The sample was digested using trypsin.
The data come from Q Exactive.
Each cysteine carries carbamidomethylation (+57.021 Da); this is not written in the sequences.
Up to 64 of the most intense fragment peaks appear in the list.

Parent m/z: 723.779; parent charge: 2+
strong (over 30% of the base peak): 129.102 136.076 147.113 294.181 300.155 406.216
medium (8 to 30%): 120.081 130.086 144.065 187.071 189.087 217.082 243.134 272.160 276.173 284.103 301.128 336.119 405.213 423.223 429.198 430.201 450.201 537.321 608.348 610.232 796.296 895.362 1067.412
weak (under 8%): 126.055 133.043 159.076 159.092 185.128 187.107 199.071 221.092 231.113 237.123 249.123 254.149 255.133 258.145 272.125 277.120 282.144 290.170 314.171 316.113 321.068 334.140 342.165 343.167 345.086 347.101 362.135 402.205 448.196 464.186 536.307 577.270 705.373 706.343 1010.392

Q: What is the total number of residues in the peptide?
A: It contains 12 residues.

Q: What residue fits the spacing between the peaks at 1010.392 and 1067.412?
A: For a gap of 57.020, the match is glycine (G), with residue mass 57.021.

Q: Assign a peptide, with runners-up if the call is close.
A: DTYGDVADCCE(+14.02)K
Posterior probability: 90%
Next best: none found

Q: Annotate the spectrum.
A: imm. Y 136.076, y_1-18 129.102, y_1 147.113, y_6 796.296, internal-YGD 336.119, y_4 610.232, a_2 189.087, y_1-17 130.086, y_2-18 272.160, y_9 1067.412, y_3 450.201, y_7 895.362, b_2 217.082, b_2-18 199.071, b_3-18 362.135, y_8 1010.392, imm. C(cam) 133.043, y_2 290.170, internal-ADC 347.101, internal-GDV 272.125

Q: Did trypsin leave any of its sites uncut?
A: No site was missed.

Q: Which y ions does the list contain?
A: y1, y2, y3, y4, y6, y7, y8 and y9.

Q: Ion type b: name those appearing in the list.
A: b2.

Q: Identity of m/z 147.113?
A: m/z: 147.113 | Ion: y_1 | Description: the last residue (K), charge 1+